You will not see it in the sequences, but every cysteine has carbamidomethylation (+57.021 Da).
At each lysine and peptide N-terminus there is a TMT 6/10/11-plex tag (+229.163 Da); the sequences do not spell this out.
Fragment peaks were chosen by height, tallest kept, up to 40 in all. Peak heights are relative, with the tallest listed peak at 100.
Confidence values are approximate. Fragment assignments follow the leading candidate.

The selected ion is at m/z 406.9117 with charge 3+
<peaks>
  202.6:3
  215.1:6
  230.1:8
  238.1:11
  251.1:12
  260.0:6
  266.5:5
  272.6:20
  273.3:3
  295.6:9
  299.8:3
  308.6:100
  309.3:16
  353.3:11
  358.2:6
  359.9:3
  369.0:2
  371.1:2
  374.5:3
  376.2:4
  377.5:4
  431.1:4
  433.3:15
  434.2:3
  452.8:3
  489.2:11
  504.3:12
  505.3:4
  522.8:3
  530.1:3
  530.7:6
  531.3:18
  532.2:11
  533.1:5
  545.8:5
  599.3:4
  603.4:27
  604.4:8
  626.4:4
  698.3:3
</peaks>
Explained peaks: 251.1: b2^2, 308.6: b3^2, 359.9: y5^2, 376.2: y1, 433.3: y2, 434.2: y2+i, 504.3: y3, 505.3: y3+i, 599.3: b3-NH3, 603.4: y4, 604.4: y4+i
Match: RDDVAGK
Reliability: almost certain, 99%
Mods: only the fixed ones
Elemental formula: C46[13C]8H93N13[15N]2O16
Explained intensity: 50%
Protein: Ribosomal protein L2 C-terminal domain-containing protein (PECAL_5P27600, A0A8J2T131)
Neutral mass: 1217.713 Da

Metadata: Source organism: Pelagomonas calceolata. Sample details: strain: CCMP1756; material: cells; medium: Aquil synthetic seawater; mixed conditions: iron replete, deplete and resupply at high and low light, day and night, plus pooled reference; fraction: 3. Cleaved with trypsin. Instrument: LTQ Orbitrap Velos, CID. Fragment tolerance: 0.5 m/z.